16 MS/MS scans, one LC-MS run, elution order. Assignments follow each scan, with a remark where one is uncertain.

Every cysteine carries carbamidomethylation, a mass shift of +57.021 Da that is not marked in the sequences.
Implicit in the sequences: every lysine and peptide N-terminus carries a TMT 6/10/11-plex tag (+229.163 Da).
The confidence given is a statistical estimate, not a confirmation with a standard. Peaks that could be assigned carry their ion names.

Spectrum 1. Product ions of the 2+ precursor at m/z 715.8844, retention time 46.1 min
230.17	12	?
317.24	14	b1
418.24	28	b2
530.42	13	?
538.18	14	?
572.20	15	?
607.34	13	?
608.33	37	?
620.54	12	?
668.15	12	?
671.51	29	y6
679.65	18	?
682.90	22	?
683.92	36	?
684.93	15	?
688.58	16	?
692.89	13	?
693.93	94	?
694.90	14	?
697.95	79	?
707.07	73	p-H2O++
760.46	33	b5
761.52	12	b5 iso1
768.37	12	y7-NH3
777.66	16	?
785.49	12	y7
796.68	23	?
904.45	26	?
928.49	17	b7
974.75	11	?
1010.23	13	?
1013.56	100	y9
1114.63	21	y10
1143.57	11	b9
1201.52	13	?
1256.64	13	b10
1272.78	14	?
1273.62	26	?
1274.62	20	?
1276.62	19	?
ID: STPMNPANTIR
Probability: 0.99

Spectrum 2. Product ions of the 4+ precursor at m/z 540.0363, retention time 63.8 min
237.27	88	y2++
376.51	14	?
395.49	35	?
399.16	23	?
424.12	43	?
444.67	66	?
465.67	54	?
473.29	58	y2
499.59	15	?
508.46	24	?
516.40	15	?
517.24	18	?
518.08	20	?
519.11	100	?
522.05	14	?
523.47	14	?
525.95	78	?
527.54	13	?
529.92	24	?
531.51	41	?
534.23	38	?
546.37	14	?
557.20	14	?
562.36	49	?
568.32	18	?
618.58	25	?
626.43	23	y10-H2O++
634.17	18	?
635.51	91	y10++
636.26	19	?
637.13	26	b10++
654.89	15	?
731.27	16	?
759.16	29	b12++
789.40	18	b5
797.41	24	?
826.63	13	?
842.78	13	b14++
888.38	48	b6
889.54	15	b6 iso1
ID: ICTGQVPSAEDEPAPK
Probability: 0.90

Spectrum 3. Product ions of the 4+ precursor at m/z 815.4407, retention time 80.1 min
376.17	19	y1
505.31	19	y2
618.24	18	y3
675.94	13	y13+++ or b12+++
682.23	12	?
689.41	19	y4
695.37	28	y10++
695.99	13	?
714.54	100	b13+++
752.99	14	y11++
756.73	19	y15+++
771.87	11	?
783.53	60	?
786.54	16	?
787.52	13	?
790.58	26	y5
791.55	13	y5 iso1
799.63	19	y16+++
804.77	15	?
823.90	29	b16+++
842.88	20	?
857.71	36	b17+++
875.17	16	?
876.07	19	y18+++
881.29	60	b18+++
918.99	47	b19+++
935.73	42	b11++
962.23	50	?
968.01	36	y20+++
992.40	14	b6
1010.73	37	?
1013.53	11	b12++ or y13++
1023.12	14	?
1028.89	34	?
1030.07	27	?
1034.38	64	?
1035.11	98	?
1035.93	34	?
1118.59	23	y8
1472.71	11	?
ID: QQFTEEEIYKDRDSQITAIEK
Probability: 0.99

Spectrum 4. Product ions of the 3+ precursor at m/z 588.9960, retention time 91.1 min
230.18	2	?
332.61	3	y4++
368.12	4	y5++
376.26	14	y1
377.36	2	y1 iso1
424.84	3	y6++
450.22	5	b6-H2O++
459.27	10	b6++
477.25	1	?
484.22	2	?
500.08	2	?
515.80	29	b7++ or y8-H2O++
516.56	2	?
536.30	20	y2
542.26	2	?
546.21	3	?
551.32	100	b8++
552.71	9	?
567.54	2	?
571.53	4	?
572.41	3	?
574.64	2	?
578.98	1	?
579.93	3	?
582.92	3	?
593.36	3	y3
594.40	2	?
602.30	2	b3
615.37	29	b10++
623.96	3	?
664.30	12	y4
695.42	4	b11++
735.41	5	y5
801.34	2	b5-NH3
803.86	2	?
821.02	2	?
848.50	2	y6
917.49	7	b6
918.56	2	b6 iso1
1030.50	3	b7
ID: MLQDTVLAAGCK
Probability: 0.99

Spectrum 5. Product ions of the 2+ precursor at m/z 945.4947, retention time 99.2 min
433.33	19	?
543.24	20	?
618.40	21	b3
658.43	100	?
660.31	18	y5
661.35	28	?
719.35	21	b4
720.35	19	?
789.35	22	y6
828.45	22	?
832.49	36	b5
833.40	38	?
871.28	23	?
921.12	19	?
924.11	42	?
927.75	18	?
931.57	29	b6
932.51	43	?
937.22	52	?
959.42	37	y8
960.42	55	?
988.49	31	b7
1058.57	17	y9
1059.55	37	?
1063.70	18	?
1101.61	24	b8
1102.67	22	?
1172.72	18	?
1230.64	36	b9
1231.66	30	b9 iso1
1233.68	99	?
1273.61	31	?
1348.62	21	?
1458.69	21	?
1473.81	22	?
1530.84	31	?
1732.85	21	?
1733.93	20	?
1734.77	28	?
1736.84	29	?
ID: MQETLVGLELENER
Probability: 0.99

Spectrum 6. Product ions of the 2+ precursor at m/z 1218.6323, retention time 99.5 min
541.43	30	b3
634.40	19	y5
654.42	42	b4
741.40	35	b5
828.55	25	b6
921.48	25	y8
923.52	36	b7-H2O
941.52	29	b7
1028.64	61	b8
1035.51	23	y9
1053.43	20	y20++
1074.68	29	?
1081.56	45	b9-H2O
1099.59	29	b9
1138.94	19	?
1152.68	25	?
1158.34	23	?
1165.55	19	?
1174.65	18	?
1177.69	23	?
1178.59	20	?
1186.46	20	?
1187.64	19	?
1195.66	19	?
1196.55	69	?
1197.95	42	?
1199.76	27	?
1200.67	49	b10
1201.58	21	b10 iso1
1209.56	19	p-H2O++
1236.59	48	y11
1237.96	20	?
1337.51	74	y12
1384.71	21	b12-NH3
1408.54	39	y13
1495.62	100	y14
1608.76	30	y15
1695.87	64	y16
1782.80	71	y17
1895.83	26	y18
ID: TPLLSSLSATSNNSTVACIDR
Probability: 0.99

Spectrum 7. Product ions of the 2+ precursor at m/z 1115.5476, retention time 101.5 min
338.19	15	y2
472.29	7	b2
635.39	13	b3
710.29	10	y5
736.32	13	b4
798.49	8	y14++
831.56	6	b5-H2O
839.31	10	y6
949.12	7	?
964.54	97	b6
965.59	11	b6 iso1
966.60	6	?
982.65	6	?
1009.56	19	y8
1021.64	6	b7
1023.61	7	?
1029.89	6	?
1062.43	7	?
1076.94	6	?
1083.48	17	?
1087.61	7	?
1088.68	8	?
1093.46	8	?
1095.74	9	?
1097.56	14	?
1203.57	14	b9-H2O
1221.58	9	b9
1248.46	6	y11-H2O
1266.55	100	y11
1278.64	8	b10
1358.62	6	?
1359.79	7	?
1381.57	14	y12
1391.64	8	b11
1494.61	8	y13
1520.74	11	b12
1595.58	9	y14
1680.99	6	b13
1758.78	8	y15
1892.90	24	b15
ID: ELYTLDGTVGIECPDYR
Probability: 0.99

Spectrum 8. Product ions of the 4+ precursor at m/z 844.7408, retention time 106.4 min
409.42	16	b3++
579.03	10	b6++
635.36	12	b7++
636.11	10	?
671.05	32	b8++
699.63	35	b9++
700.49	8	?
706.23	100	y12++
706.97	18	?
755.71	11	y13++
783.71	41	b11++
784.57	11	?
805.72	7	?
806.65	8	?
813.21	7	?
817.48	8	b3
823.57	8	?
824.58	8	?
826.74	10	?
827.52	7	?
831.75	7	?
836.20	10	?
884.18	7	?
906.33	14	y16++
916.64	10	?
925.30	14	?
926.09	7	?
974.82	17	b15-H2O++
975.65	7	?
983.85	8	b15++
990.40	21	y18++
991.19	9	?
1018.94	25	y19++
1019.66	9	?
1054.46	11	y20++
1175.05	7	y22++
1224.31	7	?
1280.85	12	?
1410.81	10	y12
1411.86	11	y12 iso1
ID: KDDLPELAGPALSTVPPASLKPTASGR
Probability: 0.90

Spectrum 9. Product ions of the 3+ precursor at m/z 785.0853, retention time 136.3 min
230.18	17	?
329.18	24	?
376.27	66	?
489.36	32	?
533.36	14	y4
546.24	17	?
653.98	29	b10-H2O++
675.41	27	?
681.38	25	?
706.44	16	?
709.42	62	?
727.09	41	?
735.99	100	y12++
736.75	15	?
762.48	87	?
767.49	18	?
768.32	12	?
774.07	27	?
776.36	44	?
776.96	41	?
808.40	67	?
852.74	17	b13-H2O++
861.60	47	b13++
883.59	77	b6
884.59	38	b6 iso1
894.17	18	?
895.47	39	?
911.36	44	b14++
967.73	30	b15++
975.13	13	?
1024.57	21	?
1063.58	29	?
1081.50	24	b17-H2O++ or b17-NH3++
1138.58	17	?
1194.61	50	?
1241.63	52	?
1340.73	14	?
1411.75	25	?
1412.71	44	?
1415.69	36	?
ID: LIADLQPNTEYSFVLMNR
Probability: 0.60
Next best: anything else (0.40)

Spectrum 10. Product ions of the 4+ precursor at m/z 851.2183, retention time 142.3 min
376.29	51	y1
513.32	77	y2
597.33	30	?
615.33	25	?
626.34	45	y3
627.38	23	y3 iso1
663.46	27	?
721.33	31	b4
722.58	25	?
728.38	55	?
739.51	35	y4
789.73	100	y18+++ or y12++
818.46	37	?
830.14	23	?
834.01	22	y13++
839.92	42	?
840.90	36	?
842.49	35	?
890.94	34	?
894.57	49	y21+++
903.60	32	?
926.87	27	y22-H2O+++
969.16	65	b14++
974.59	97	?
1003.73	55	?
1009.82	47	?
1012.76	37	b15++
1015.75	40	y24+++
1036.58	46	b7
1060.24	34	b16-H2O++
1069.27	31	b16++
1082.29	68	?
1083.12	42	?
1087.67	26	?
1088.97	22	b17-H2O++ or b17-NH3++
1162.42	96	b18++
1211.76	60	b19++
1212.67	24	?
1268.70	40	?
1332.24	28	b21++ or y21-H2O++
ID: QTFDEADKNGDGSLSIGEVLQLLHK
Probability: 0.99

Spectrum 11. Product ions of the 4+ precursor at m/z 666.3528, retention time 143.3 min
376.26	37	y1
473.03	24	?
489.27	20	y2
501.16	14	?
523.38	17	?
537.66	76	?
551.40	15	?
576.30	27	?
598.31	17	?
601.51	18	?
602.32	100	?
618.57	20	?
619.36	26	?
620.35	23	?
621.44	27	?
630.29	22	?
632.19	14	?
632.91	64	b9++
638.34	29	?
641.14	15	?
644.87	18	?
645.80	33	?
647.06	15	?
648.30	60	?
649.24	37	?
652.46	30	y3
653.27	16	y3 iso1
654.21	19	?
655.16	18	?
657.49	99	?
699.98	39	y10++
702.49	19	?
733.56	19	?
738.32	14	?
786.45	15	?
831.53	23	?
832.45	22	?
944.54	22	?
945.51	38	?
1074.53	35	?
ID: M[Oxidation]GM[Oxidation]SIIEQLDPVSFSNYLK
Probability: 0.90

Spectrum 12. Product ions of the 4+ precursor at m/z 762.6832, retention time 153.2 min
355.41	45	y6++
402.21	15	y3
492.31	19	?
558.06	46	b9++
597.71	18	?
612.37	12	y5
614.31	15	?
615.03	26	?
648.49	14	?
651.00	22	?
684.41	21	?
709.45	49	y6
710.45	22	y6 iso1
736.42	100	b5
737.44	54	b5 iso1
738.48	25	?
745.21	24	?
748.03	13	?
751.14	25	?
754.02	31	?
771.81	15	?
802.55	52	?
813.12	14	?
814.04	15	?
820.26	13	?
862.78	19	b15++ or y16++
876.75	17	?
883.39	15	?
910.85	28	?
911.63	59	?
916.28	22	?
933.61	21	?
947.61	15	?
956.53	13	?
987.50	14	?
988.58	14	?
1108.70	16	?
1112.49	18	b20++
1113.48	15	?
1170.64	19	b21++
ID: QAPPLPPALIPALSQLQDSGDPPLVQR
Probability: 0.60
Next best: anything else (0.40)

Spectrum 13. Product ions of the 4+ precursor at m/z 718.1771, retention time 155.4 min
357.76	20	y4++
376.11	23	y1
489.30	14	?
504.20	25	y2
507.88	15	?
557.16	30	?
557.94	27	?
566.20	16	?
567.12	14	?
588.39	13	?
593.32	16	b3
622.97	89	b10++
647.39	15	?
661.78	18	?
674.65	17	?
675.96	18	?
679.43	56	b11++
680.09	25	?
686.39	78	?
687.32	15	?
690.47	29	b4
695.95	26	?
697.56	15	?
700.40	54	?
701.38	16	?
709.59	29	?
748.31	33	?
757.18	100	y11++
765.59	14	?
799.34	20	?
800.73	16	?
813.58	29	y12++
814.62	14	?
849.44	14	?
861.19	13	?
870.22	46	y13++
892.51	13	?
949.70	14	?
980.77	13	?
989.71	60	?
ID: YSLPASPSVILPIQVM[Oxidation]LTPLQK
Probability: 0.90

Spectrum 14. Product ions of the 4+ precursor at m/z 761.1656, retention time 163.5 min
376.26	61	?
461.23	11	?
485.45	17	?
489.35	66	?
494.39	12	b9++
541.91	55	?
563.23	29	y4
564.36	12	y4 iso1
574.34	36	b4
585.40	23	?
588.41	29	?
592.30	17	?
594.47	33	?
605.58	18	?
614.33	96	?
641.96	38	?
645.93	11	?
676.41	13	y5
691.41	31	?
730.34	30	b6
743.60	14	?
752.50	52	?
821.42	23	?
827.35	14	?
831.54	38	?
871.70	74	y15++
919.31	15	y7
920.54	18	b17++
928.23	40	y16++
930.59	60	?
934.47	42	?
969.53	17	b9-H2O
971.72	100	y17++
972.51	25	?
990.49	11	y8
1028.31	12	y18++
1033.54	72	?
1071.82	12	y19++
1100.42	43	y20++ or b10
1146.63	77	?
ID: GEGTGVLGSLSLPLSELLVADQLCLDR
Probability: 0.90

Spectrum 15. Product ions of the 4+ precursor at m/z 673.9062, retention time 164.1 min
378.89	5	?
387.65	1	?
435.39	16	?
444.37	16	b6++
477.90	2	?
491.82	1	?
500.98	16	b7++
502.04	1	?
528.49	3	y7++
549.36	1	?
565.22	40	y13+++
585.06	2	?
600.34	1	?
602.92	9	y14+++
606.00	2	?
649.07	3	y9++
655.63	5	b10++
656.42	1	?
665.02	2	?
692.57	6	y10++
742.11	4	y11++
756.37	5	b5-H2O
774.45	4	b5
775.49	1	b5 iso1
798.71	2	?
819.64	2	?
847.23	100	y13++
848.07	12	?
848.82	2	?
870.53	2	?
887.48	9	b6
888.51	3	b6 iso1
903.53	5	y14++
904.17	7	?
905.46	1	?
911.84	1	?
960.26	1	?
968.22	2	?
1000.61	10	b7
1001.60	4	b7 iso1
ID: SVEQTLLPLVSQITTLINHK
Probability: 0.99

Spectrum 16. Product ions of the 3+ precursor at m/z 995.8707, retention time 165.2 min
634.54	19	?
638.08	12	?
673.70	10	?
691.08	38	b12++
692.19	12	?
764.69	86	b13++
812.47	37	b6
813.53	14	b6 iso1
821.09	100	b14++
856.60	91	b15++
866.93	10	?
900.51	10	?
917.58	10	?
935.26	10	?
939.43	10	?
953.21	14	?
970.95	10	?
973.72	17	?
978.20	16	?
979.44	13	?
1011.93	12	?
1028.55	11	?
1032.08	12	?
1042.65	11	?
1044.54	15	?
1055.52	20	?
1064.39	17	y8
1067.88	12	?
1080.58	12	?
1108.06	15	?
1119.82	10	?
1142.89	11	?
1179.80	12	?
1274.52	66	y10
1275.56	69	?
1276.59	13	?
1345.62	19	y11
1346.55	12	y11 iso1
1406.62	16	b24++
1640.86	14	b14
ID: EGGLLLPASAELFIAPISDQMLEWR
Probability: 0.60
Next best: anything else (0.40)

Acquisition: The sample material stems from Homo sapiens. Sample details: fraction: 18. Digestion of the proteins employed trypsin. Fragmentation: CID; instrument: Orbitrap Fusion Lumos. Fragment tolerance: 0.5 m/z.